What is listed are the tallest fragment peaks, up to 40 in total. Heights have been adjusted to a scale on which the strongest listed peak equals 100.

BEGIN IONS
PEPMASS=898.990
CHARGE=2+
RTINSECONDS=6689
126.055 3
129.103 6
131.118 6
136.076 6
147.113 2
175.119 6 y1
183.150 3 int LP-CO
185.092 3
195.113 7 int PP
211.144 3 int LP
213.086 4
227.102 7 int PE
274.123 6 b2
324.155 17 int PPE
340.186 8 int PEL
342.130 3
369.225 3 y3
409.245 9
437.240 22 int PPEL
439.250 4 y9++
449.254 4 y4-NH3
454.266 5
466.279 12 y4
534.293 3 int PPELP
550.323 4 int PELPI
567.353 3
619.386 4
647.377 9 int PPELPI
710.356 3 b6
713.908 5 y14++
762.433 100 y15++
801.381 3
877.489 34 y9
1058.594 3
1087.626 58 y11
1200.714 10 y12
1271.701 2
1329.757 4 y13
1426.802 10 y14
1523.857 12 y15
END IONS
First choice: LC[Carbamidomethyl]PPELPIPGSGLPPPR
Confidence: 99%
PTMs: carbamidomethylation on C2
Formula: C82H133N21O22S
Intensity explained: 85%
Taxon: Mus musculus

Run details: The sample was prepared from Mus musculus. Digest: trypsin. The technique used to fragment the peptides was HCD.